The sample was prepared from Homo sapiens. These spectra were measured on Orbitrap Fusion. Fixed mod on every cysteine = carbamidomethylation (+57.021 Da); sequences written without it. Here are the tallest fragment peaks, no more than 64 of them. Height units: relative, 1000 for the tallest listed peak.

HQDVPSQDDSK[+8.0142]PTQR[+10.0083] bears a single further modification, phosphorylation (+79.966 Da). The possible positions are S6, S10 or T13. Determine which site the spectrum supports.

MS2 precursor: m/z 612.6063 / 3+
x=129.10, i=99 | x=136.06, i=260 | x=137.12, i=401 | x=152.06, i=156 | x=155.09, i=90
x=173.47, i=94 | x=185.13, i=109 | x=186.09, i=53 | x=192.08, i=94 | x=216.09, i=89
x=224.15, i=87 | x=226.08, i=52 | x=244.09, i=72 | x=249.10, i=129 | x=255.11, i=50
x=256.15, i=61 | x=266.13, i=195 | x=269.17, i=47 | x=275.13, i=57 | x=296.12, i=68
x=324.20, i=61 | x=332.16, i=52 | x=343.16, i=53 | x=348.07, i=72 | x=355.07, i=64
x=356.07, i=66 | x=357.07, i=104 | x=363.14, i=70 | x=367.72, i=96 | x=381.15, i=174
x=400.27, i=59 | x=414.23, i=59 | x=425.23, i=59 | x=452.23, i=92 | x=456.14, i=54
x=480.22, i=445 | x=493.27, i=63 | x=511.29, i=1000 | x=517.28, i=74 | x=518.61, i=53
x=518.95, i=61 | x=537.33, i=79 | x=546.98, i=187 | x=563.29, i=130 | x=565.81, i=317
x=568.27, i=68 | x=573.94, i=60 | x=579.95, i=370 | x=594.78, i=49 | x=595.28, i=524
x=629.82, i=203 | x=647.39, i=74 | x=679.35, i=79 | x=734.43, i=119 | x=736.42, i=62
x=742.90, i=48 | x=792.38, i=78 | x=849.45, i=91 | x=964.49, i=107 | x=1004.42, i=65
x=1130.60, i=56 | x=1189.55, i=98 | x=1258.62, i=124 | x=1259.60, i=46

ion(s): y6²⁺ at 367.72, y6 at 734.43 and y8 at 964.49 | fits: S6 | does not fit: S10. ion(s): y4 at 511.29, y6 at 734.43 and y8 at 964.49 | fits: S6 | does not fit: T13. The modified residue is S6: HQDVPS[+79.9663]QDDSK[+8.0142]PTQR[+10.0083].

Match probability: 0.99
Annotated peaks: 185.13 = y1; 414.23 = y3; 511.29 = y4; 256.15 = y4²⁺; 647.39 = y5; 324.20 = y5²⁺; 734.43 = y6; 367.72 = y6²⁺; 849.45 = y7; 425.23 = y7²⁺; 964.49 = y8; 266.13 = b2; 381.15 = b3; 480.22 = b4; 493.27 = y4-H2O; 1258.62 = y11-H3PO4; 629.82 = y11-H3PO4²⁺; 679.35 = y12-H3PO4²⁺; 249.10 = b2-NH3; 363.14 = b3-H2O; 1004.42 = b9-H3PO4; 452.23 = a4; 579.95 = parent-H3PO4³⁺; 224.15 = int SK[+8.0142]; 244.09 = int QD; 343.16 = int QDV